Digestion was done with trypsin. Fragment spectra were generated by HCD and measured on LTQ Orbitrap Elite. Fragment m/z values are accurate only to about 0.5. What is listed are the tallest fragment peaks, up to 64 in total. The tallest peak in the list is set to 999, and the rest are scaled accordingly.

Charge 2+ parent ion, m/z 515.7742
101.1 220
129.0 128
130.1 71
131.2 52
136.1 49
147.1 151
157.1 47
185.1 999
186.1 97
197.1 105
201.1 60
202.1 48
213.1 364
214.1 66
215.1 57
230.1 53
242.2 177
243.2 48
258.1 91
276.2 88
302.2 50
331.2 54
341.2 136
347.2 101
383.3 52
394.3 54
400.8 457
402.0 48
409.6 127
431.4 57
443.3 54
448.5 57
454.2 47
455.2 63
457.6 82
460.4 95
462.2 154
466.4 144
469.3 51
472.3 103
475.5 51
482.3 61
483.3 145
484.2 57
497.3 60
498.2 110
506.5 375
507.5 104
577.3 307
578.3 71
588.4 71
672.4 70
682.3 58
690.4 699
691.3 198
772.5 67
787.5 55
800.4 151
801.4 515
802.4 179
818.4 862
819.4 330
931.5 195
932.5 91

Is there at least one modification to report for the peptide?
No reportable modification.

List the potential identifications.
#1 VLQLDDAEK - 99%

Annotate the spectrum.
147.1: y1 | 276.2: y2 | 347.2: y3 | 462.2: y4 | 577.3: y5 | 690.4: y6 | 818.4: y7 | 409.6: y7(2+) | 931.5: y8 | 466.4: y8(2+) | 213.1: b2 | 341.2: b3 | 454.2: b4 | 129.0: y1-H2O | 258.1: y2-H2O | 672.4: y6-H2O | 800.4: y7-H2O | 801.4: y7-NH3 | 400.8: y7-H2O(2+) | 185.1: a2 | 506.5: p-H2O(2+) | 578.3: y5+i | 691.3: y6+i | 802.4: y7-NH3+i | 819.4: y7+i | 932.5: y8+i

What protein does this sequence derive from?
Probable GTP-binding protein EngB (engB, B8I8N7, Ruminiclostridium cellulolyticum), residues 164 to 172.